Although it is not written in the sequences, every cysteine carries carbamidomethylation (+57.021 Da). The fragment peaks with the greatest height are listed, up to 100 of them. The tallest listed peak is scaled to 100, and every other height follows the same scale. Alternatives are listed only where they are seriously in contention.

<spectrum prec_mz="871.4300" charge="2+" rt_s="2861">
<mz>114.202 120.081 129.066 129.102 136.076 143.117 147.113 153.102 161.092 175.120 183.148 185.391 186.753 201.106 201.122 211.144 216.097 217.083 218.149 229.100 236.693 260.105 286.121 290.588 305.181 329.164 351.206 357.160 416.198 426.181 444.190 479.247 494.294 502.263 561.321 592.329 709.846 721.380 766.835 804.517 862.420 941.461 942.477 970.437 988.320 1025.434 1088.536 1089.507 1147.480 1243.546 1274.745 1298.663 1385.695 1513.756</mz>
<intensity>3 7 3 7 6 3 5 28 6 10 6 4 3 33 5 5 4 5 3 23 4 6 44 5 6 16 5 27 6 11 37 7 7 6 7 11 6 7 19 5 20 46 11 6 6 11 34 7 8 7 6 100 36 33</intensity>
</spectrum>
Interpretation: PMGASPLFGYELSSGTK
How sure: 99%
Mods: none
Matched intensity: 74%
Backbone bonds with an ion: 11 of 16
Protein: Protein Wnt-16 (WNT16, Q9UBV4)
Location: 102-118
Neutral mass: 1740.845 Da
Fragment assignments: 147.113 y1 | 305.181 y3 | 479.247 y5 | 592.329 y6 | 721.380 y7 | 941.461 y9 | 1088.536 y10 | 1298.663 y12 | 1385.695 y13 | 1513.756 y15 | 229.100 b2 | 286.121 b3 | 357.160 b4 | 444.190 b5 | 129.102 y1-H2O | 426.181 b5-H2O | 201.106 a2 | 329.164 a4 | 416.198 a5 | 862.420 precursor-H2O^2 | 129.066 internal GA | 183.148 internal PL-CO | 201.122 internal LS | 211.144 internal PL | 216.097 internal GAS | 260.105 internal MGA | 120.081 immonium F | 136.076 immonium Y

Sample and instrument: Biological source: Homo sapiens. Which fragmentation method? HCD.